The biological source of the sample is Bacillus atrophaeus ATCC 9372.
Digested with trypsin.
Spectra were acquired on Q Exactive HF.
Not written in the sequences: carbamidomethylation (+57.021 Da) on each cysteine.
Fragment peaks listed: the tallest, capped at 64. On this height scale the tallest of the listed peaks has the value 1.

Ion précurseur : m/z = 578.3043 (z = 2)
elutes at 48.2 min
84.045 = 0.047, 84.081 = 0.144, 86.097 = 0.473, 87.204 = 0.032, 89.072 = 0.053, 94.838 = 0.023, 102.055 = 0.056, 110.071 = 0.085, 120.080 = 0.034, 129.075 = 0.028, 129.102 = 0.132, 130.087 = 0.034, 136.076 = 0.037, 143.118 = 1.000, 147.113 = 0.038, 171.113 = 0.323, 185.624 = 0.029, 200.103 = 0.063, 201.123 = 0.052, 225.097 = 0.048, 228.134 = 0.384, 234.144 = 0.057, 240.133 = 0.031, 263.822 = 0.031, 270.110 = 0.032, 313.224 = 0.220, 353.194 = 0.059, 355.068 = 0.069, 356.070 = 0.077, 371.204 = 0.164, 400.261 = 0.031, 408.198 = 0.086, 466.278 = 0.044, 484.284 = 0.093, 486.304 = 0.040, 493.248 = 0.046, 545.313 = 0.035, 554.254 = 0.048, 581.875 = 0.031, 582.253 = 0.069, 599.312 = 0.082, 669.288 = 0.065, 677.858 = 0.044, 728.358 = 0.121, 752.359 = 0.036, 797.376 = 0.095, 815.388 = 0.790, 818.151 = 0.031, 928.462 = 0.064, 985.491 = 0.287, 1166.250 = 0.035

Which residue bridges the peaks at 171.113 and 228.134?
Observed difference: 57.021. Matching residue: glycine (G). Residue mass: 57.021.

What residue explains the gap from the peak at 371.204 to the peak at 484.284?
Observed difference: 113.080. Matching residue: leucine or isoleucine (L/I). Residue mass: 113.084.

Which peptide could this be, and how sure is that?
- GLGISEDLHSK (0.99)

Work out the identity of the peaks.
y1 147.11
y2 234.14
y3 371.20
y4 484.28
y5 599.31
y6 728.36
y7 815.39
y7 2+ 408.20
y8 928.46
y9 985.49
y9 2+ 493.25
b2 171.11
b3 228.13
y1-H2O 129.10
y1-NH3 130.09
y3-H2O 353.19
y4-H2O 466.28
y7-H2O 797.38
a2 143.12
internal IS 201.12
internal HS 225.10
imm. E-H2O 84.05
imm. K-NH3 84.08
imm. L/I 86.10
imm. E 102.06
imm. H 110.07

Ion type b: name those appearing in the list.
b2 and b3.

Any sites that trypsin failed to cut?
There are none.